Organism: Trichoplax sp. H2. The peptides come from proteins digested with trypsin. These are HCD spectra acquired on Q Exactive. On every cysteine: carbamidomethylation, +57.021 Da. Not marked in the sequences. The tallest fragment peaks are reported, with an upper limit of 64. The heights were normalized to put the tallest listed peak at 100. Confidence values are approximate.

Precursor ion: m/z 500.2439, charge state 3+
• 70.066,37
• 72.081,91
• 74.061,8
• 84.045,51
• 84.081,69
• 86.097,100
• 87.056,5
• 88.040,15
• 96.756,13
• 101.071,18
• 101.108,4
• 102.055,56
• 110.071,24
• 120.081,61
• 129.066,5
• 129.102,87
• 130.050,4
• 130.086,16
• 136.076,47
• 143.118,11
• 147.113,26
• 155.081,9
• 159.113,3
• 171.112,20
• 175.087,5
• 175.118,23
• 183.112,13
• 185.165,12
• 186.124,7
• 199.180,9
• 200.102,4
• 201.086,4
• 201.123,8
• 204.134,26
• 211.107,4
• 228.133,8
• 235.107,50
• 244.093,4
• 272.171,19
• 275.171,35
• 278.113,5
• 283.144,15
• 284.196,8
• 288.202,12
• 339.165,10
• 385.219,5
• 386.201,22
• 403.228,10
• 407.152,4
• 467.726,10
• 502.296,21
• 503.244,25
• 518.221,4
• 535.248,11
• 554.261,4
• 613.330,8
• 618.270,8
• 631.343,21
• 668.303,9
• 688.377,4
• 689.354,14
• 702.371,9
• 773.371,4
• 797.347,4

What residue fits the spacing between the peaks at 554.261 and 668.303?
A residue mass of 114.043, that of asparagine (N), matches the observed gap of 114.042.

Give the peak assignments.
[(147.113, "y1 +K"), (74.061, "y1^2"), (204.134, "y2 +G"), (275.171, "y3 +A"), (403.228, "y4 +Q"), (502.296, "y5 +V"), (631.343, "y6 +E"), (702.371, "y7 +A"), (554.261, "b4"), (668.303, "b5 +N"), (797.347, "b6 +E"), (129.102, "y1-18"), (130.086, "y1-17"), (186.124, "y2-18"), (385.219, "y4-18"), (386.201, "y4-17"), (613.330, "y6-18"), (88.040, "a1"), (235.107, "a2"), (535.248, "internal-KYNE"), (72.081, "imm V"), (84.045, "imm E-18"), (84.081, "imm K-17"), (87.056, "imm N"), (101.071, "imm Q"), (101.108, "imm K"), (102.055, "imm E"), (120.081, "imm F"), (136.076, "imm Y")]

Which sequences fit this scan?
1. DFKYNEAEVQAGK (confidence 0.99)

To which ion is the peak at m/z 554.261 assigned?
The peak at m/z 554.261 is assigned to b4, which represents the first 4 residues (DFKY), charge 1+.

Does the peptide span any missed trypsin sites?
The count is 1, after K3.

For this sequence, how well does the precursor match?
Theoretical m/z = 500.2439, thus error = -0.1 ppm.